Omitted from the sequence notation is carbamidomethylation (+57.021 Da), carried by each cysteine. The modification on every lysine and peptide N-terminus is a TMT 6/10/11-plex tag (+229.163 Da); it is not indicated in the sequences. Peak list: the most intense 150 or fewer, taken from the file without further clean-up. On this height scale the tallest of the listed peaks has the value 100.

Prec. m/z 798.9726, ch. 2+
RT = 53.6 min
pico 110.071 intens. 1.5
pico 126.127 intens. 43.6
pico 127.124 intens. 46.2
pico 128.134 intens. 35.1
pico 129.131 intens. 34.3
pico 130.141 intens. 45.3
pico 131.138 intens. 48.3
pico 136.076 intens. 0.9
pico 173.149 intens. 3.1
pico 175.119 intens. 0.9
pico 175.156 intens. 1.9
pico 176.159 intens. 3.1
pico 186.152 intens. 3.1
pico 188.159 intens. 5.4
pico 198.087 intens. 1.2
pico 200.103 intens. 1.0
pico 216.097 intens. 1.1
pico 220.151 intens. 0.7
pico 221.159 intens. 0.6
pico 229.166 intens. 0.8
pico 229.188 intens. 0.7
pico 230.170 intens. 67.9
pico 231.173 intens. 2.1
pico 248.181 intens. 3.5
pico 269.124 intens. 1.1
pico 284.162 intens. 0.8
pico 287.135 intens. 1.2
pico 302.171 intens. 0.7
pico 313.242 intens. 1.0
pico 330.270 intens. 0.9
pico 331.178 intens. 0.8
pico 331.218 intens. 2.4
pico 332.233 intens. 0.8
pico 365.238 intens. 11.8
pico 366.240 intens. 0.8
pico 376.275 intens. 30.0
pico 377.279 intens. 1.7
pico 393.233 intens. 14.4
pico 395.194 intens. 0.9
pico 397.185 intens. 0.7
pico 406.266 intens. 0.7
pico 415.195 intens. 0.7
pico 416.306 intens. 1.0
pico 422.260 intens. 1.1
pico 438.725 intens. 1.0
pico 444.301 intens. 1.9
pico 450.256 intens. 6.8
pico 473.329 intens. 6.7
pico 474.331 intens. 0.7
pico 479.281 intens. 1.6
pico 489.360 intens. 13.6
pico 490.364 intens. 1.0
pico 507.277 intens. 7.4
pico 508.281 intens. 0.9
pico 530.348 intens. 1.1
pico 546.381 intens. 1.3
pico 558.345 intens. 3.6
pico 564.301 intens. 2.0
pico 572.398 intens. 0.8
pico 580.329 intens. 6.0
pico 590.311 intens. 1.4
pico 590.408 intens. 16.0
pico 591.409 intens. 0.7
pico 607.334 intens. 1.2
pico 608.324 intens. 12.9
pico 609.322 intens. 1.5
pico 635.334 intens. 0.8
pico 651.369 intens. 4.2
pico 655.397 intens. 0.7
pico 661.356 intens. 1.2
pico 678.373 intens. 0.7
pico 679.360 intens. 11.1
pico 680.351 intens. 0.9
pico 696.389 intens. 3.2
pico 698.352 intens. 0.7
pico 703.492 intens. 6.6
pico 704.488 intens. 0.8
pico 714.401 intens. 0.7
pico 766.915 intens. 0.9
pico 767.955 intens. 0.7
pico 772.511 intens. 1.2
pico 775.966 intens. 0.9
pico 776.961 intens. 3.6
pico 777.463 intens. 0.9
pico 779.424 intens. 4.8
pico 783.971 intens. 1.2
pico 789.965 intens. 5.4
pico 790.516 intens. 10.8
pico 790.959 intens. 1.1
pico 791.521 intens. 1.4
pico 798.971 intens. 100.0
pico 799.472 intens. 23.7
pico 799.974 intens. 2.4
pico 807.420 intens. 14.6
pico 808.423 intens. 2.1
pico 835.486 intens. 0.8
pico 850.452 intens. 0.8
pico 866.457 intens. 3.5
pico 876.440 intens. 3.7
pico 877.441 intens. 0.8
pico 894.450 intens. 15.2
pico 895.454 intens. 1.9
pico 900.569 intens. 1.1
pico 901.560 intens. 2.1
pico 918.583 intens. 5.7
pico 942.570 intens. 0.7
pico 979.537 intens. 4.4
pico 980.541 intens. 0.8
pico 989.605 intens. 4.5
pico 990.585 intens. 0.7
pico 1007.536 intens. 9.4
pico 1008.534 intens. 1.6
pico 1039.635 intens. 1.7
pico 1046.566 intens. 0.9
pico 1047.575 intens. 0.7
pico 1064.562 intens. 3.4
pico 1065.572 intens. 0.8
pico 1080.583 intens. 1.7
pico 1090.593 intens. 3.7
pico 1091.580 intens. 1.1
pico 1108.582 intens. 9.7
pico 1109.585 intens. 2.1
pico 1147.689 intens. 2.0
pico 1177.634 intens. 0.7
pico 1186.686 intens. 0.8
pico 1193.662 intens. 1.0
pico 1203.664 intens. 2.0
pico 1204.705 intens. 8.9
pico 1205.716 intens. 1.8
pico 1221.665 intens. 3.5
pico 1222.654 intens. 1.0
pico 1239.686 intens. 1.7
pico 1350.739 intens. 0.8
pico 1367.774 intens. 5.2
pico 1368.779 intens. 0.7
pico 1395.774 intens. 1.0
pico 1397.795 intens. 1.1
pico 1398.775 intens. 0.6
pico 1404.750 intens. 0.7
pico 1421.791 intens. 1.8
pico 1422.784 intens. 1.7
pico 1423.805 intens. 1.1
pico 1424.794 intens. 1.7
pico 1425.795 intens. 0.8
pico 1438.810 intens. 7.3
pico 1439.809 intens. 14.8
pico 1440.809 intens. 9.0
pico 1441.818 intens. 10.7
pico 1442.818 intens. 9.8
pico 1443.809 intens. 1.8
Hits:
1. YGGTAQSLTLK, probability 99%
Mods: only the fixed ones | Elemental formula: C66[13C]8H123N15[15N]2O21 | Calculated mass: 1595.9289 Da | Mass error: +1.1 ppm | Backbone bonds with an ion: 10 of 10 | Source protein: AP-2 complex subunit alpha-1 (Ap2a1, P17426) | Protein positions: 846-856 | Species: Mus musculus | Observed mass: 1595.931 Da | Order taken from the database: none
Annotation: 798.971 [precursor²⁺], 230.170 [cleaved tag], 131.138 [reporter], 127.124 [reporter], 130.141 [reporter], 126.127 [reporter], 128.134 [reporter], 129.131 [reporter], 376.275 [y1], 799.472 [precursor²⁺+i], 590.408 [y3], 894.450 [b7], 807.420 [b6], 393.233 [b1], 489.360 [y2], 608.324 [b4], 365.238 [a1], 679.360 [b5], 790.516 [y5], 1108.582 [b9], 1007.536 [b8], 1204.705 [y10], 507.277 [b3], 450.256 [b2], 703.492 [y4], 580.329 [a4], 918.583 [y6], 789.965 [precursor-H2O²⁺], 779.424 [a6], 979.537 [a8], 651.369 [a5], 876.440 [b7-H2O], 1221.665 [b10], 866.457 [a7], 799.974 [precursor²⁺+2i], 901.560 [y6-NH3], 231.173 [cleaved tag+i], 808.423 [b6+i], 1109.585 [b9+i], 1147.689 [y9], 1203.664 [b10-H2O], 895.454 [b7+i], 1205.716 [y10+i], 1080.583 [a9], 377.279 [y1+i], 1008.534 [b8+i], 479.281 [a3], 609.322 [b4+i], 590.311 [b4-H2O], 791.521 [y5+i], 772.511 [y5-H2O], 661.356 [b5-H2O], 287.135 [internal-AQS], 198.087 [internal-QS-H2O], 900.569 [y6-H2O], 422.260 [a2], 269.124 [internal-AQS-H2O], 216.097 [internal-QS], 490.364 [y2+i], 200.103 [internal-AQ], 136.076 [immonium Y], 508.281 [b3+i], 980.541 [a8+i], 572.398 [y3-H2O], 877.441 [b7-H2O+i], 366.240 [a1+i], 284.162 [internal-SLT-H2O], 591.409 [y3+i], 302.171 [internal-SLT]

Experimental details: Species listed for the study: Homo sapiens and Mus musculus. Conditions of this sample: method: TMT isobaric labelling, high pH reversed-phase fractionation, nanoLC-MS/MS DDA; fraction: fraction 3. The protein sample was treated with trypsin for digestion. Peptides were fragmented with HCD.